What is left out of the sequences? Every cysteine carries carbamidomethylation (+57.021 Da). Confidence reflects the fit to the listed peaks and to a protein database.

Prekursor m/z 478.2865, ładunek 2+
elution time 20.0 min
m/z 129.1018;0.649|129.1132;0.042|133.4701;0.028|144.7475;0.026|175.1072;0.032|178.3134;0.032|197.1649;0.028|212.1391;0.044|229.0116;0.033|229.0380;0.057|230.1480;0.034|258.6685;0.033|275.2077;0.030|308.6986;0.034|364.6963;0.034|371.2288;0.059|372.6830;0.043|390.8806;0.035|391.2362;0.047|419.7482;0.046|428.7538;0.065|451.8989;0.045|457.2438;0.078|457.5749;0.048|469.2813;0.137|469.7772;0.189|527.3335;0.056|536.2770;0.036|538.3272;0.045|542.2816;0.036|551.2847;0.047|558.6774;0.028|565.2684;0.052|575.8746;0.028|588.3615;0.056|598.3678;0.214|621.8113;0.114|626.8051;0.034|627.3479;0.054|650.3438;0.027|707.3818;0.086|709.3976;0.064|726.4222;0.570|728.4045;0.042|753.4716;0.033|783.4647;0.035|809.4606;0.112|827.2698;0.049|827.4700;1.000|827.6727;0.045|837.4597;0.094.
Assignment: KTQARPVGV [secure]
Modified residues: none
Molecular formula: C41H74N14O12
Theoretical neutral mass: 954.5611 Da
Precursor error: -2.7 ppm
Share of listed intensity explained: 54%
Species: Homo sapiens
Neutral mass: 954.558 Da
Peak annotations: 827.47: y8; 726.42: y7; 598.37: y6; 469.78: parent-NH3^2+; 469.28: parent-H2O^2+; 809.46: y8-H2O; 709.40: y7-NH3; 371.23: y4; 527.33: y5; 391.24: b7^2+; 419.75: b8^2+; 212.14: b2-H2O; 129.11: immonium R; 230.15: b2; 175.11: y2

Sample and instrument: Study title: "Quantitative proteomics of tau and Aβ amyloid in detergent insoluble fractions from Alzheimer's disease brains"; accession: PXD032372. Species: Homo sapiens. The sample: material: frontal cortex; clinical group: Alzheimer's disease. The enzyme used for digestion was Lys-N. Spectra were acquired by HCD fragmentation; the instrument was Orbitrap Eclipse.